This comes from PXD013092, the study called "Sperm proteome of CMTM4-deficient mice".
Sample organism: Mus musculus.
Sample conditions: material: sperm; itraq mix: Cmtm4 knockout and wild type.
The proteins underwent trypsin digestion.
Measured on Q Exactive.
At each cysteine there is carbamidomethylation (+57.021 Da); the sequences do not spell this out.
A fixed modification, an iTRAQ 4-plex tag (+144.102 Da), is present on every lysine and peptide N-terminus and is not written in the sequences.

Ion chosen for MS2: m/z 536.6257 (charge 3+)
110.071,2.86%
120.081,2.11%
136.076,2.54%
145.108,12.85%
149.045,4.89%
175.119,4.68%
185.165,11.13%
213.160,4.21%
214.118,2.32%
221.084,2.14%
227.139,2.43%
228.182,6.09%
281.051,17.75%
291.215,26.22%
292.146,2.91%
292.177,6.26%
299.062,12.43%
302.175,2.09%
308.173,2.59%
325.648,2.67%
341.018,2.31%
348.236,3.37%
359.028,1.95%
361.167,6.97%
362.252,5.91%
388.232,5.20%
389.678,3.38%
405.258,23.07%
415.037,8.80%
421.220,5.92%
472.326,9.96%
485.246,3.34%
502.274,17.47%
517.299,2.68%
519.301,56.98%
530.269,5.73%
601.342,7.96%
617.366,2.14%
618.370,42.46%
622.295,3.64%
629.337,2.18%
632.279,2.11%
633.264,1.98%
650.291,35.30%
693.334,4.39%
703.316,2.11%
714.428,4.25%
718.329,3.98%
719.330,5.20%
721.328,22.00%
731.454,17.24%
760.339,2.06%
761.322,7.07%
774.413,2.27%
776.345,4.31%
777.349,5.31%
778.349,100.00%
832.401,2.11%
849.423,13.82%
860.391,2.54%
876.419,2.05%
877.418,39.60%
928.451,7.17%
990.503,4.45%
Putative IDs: {"FEDNAGVIVNNK": "99%"}
Modifications: only the fixed ones
Molecular formula: C65[13C]6H114N18[15N]2O22
Intensity explained: 76%
Cleavages seen: 10 of 11
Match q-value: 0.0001
Source protein: Large ribosomal subunit protein uL14 (Rpl23, P62830)
Location: 98-109
Organism: Mus musculus
Observed mass: 1606.855 Da
Peptide ends: one end was not made by the enzyme
Matched peaks:
imm. F: 120.08
tag ion: 145.11
internal VI-CO: 185.17
internal VI: 213.16
internal VN: 214.12
y1: 291.22
b1: 292.18
y2-NH3: 388.23
y2: 405.26
b2: 421.22
y3-NH3: 502.27
y3: 519.30
y4-NH3: 601.34
y4: 618.37
a4: 622.30
b4-H2O: 632.28
b4-NH3: 633.26
b4: 650.29
a5: 693.33
b5-H2O: 703.32
y5-NH3: 714.43
b5: 721.33
y5: 731.45
b6-H2O: 760.34
b6-NH3: 761.32
b6: 778.35
a7: 849.42
b7-NH3: 860.39
b7: 877.42
b8: 990.50